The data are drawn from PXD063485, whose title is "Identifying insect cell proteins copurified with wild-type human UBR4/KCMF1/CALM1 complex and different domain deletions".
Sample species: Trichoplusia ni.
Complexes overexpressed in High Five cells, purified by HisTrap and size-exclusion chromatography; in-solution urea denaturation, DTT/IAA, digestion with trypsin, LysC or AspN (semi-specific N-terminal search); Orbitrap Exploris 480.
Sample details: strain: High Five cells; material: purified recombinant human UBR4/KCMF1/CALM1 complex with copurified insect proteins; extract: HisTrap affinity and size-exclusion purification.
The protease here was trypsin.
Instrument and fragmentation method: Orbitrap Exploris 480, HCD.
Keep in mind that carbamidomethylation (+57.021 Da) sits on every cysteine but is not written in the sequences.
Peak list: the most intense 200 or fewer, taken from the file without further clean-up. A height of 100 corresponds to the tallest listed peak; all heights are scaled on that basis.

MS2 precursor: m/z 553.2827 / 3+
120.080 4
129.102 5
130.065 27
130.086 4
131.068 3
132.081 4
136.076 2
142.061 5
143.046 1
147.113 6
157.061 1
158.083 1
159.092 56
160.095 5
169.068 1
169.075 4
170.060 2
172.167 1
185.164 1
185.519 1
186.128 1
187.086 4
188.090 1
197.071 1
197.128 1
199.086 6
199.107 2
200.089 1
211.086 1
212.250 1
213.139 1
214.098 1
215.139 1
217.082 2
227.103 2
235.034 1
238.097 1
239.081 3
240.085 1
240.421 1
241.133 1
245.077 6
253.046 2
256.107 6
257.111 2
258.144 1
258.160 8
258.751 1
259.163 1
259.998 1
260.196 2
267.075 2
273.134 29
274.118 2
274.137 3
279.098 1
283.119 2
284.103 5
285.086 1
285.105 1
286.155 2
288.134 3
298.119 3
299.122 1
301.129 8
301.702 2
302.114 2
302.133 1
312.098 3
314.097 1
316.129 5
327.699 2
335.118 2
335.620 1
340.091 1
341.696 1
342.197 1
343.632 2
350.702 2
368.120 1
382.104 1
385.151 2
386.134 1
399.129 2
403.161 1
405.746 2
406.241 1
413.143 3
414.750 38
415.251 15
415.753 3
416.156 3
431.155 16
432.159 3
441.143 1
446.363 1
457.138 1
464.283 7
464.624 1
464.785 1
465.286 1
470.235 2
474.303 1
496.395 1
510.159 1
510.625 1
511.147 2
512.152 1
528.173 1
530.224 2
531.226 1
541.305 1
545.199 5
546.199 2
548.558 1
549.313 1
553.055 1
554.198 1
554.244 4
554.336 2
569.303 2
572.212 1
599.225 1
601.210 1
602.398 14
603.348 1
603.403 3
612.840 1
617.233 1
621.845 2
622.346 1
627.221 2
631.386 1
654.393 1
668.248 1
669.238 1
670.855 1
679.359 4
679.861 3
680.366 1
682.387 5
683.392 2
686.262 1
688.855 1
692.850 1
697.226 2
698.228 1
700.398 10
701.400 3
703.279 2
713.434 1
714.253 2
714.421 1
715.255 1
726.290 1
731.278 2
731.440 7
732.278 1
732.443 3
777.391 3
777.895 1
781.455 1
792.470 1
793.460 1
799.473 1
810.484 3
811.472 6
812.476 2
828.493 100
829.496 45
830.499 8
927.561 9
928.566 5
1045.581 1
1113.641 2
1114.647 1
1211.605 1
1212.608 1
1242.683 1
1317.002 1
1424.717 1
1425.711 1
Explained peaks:
ion	m/z
y1	147.113
y2	260.196
y5	602.398
y5^2	301.702
y6	731.440
y7	828.493
y7^2	414.750
y8	927.561
y8^2	464.283
y9	1113.641
y10	1242.683
y10^2	621.845
y11^2	679.359
b2	301.129
b3	416.156
b4	545.199
b5	731.278
y1-18	129.102
y1-17	130.086
y6-18	713.434
y6-17	714.421
y7-18	810.484
y7-17	811.472
y7-18^2	405.746
y7-17^2	406.241
y10-18^2	612.840
b2-18	283.119
b2-17	284.103
b3-17	399.129
b4-17	528.173
b5-17	714.253
a2	273.134
a5	703.279
VP internal	197.128
PE-28 internal	199.107
ES internal	217.082
PE internal	227.103
DE internal	245.077
WV-28 internal	258.160
WD-28 internal	274.118
WV internal	286.155
EW-28 internal	288.134
EW-18 internal	298.119
WD internal	302.114
EW internal	316.129
WDE-18 internal	413.143
WDE internal	431.155
PESR internal	470.235
DEWV internal	530.224
PESRV internal	569.303
WDEW internal	617.233
PESRVL internal	682.387
immonium W	159.092
immonium W+i	160.095
WV-28 internal+i	259.163
a2+i	274.137
b2-17+i	285.105
EW-18 internal+i	299.122
b2+i	302.133
y7^2+i	415.251
y7^2+2i	415.753
WDE internal+i	432.159
y8^2+i	464.785
y8^2+2i	465.286
DEWV internal+i	531.226
b4+i	546.199
y5+i	603.403
y10^2+i	622.346
y11^2+i	679.861
y11^2+2i	680.366
PESRVL internal+i	683.392
b5-17+i	715.255
b5+i	732.278
y6+i	732.443
y7-17+i	812.476
y7+i	829.496
y7+2i	830.499
y8+i	928.566
y9+i	1114.647
Suggested sequence: NWDEWVPESRVLK
Chance of being right: 0.98
Modifications: none
Molecular formula: C76H112N20O22
Mass error: +0.2 ppm
Cleavages seen: 9 of 12